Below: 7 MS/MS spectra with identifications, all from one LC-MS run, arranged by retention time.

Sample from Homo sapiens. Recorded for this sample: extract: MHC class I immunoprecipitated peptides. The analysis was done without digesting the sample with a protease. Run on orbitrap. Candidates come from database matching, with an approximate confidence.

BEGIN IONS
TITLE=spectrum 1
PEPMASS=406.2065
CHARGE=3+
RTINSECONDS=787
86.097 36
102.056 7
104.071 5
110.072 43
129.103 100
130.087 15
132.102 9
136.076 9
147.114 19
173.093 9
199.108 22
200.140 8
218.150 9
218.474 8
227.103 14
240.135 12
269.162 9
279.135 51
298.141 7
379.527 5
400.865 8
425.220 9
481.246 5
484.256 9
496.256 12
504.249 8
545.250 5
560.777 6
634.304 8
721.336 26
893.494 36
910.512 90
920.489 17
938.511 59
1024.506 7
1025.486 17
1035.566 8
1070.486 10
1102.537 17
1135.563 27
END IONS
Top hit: KEAEKM[Oxidation]TNHI (highly likely)
Protein's organism: Homo sapiens
Matched peaks: 86.097 imm(L/I); 102.056 imm(E); 110.072 imm(H); 132.102 y1; 240.135 b2-H2O; 269.162 y2; 484.256 y4; 1024.506 y9-CH4SO; 1070.486 y9-H2O

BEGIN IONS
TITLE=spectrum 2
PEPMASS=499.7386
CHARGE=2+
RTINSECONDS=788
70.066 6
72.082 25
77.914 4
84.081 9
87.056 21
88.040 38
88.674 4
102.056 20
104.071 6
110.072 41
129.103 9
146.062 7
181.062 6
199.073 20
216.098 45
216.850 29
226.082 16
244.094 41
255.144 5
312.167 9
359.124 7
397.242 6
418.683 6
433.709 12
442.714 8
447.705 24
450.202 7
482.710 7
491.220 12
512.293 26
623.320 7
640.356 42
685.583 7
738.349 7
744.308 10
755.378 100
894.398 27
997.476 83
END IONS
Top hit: NEDQTRHV (almost certain)
Protein's organism: Homo sapiens
Matched peaks: 72.082 imm(V); 87.056 a1; 88.040 imm(D); 102.056 imm(E); 110.072 imm(H); 216.098 a2; 226.082 b2-H2O; 244.094 b2; 255.144 y2; 312.167 y5-NH3++; 359.124 b3; 433.709 y7-H2O++; 442.714 y7++; 491.220 precursor-NH3++; 512.293 y4; 623.320 y5-NH3; 640.356 y5; 738.349 y6-NH3; 755.378 y6

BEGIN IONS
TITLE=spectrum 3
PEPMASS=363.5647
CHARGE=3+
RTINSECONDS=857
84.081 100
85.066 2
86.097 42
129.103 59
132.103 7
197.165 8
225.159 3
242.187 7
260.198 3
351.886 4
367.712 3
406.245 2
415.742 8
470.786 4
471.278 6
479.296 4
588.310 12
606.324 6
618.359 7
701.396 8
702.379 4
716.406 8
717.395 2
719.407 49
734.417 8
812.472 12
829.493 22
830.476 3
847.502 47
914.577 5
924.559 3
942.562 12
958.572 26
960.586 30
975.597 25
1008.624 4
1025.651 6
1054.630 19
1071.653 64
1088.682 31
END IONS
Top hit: KLKTSRDKL (almost certain)
Protein's organism: Homo sapiens
Matched peaks: 84.081 imm(K-NH3); 86.097 imm(L/I); 132.103 y1; 225.159 b2-NH3; 242.187 b2; 260.198 y2; 406.245 b7-H2O++; 415.742 y7-NH3++; 470.786 b8-NH3++; 479.296 b8++; 618.359 y5; 701.396 y6-H2O; 702.379 y6-NH3; 719.407 y6; 812.472 b7-NH3; 829.493 b7; 830.476 y7-NH3; 847.502 y7; 960.586 y8; 1088.682 precursor

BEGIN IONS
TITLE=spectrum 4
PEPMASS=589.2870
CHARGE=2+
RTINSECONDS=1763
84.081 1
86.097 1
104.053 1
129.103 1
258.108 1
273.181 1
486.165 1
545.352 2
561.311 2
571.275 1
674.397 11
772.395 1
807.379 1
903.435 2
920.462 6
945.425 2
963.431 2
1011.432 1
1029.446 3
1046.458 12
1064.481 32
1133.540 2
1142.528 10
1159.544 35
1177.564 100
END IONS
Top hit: QEMDERRTI (almost certain)
Protein's organism: Homo sapiens
Matched peaks: 86.097 imm(L/I); 104.053 imm(M); 258.108 b2; 273.181 y4++; 486.165 b4-H2O; 545.352 y4; 674.397 y5; 772.395 y6-NH3; 903.435 y7-NH3; 920.462 y7; 945.425 b7; 1029.446 b8-NH3; 1046.458 b8; 1177.564 precursor

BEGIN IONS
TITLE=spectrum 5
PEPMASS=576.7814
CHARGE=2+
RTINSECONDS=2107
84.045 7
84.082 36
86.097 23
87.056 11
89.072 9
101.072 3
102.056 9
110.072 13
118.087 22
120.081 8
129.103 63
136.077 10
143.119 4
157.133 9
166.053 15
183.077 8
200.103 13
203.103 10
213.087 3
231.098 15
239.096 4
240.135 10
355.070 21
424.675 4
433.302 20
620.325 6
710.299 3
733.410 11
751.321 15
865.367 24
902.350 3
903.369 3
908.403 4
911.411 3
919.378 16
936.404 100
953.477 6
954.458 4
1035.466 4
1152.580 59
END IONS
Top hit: KEYSNENAVV (highly likely)
Protein's organism: Homo sapiens
Matched peaks: 84.045 imm(E-H2O); 84.082 imm(K-NH3); 87.056 imm(N); 102.056 imm(E); 118.087 y1; 136.077 imm(Y); 240.135 b2-H2O; 424.675 b7-NH3++; 751.321 b6; 865.367 b7; 908.403 a8; 919.378 b8-NH3; 936.404 b8; 1035.466 b9

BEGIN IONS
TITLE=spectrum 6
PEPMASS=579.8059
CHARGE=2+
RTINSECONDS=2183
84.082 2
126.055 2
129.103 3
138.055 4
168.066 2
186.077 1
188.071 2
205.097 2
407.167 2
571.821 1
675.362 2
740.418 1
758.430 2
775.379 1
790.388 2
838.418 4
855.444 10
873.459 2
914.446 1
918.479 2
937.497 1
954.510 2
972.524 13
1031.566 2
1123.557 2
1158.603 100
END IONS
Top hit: VQREARDVW (highly likely)
Protein's organism: Homo sapiens
Matched peaks: 205.097 y1; 740.418 b6; 775.379 y6; 838.418 b7-NH3; 855.444 b7; 914.446 y7-NH3; 954.510 b8; 1158.603 precursor

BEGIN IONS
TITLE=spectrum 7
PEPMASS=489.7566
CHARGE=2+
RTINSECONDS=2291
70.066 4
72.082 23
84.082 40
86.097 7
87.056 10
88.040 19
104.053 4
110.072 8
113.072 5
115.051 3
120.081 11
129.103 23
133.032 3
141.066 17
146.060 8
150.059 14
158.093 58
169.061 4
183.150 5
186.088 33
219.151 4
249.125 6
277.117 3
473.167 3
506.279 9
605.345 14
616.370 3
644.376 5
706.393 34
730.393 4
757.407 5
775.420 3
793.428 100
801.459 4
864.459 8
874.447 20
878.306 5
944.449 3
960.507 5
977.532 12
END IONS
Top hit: NASTVRTVM (almost certain)
Protein's organism: Homo sapiens
Matched peaks: 72.082 imm(V); 87.056 a1; 104.053 imm(M); 150.059 y1; 158.093 a2; 169.061 b2-NH3; 186.088 b2; 249.125 y2; 506.279 y4; 605.345 y5; 706.393 y6; 730.393 b7; 775.420 y7-H2O; 793.428 y7; 864.459 y8